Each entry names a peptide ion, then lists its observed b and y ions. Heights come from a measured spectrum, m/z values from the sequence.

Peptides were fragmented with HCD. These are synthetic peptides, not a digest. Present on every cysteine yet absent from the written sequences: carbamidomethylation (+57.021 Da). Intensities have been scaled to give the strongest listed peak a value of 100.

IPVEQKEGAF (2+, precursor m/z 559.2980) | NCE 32
166.086 13 y1
211.144 13 b2
237.123 3 y2
310.213 2 b3
439.255 2 b4
454.230 7 y8(2+)
502.756 100 y9(2+)
551.282 13 y5
567.314 2 b5
679.341 12 y6
695.409 1 b6
808.384 41 y7
824.451 1 b7
907.452 29 y8
952.510 2 b9
1004.505 14 y9

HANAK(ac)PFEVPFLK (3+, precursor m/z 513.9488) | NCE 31
147.113 6 y1
209.103 39 b2
260.197 13 y2
282.648 12 b5(2+)
323.146 15 b3
331.174 4 b6(2+)
394.183 33 b4
407.265 5 y3
488.779 32 y8(2+)
504.318 100 y4
564.289 77 b5
603.386 23 y5
732.429 32 y6
808.410 4 b7
879.497 27 y7
937.453 5 b8
976.550 72 y8
1036.521 1 b9

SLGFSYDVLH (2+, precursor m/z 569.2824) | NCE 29
156.077 24 y1
201.123 75 b2
258.145 35 b3
269.161 38 y2
368.229 9 y3
483.256 14 y4
646.320 22 y5
733.352 54 y6
880.420 15 y7
937.441 100 y8

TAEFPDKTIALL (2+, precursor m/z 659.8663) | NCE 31
132.102 24 y1
173.092 95 b2
245.186 60 y2
302.135 100 b3
316.223 6 y3
435.768 17 y8(2+)
449.203 23 b4
502.258 3 b9(2+)
509.303 7 y9(2+)
537.777 7 b10(2+)
789.378 6 b7
870.529 76 y8
890.425 23 b8
1003.509 24 b9
1017.598 22 y9
1074.547 80 b10
1146.641 9 y10
1187.631 7 b11

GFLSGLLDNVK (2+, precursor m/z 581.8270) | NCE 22
147.113 9 y1
205.097 74 b2
246.181 3 y2
318.181 66 b3
360.224 5 y3
405.213 36 b4
423.240 3 y8(2+)
462.235 8 b5
475.251 30 y4
479.782 82 y9(2+)
553.316 4 y10(2+)
575.319 17 b6
588.335 41 y5
688.403 7 b7
701.419 15 y6
758.441 55 y7
803.430 2 b8
845.473 100 y8
958.557 25 y9
1016.541 2 b10

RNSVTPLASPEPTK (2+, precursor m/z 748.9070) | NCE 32
147.113 16 y1
248.160 12 y2
271.151 2 b2
345.213 100 y3
384.722 2 b7(2+)
420.240 4 b8(2+)
457.252 4 b4
463.756 3 b9(2+)
474.256 2 y4
558.299 15 b5
571.309 24 y5
576.804 1 b11(2+)
658.341 13 y6
729.378 5 y7
768.436 10 b7
839.473 18 b8
926.505 35 b9
939.515 8 y9
1023.558 1 b10
1040.562 3 y10
1152.601 58 b11
1340.706 2 y13
1350.701 3 b13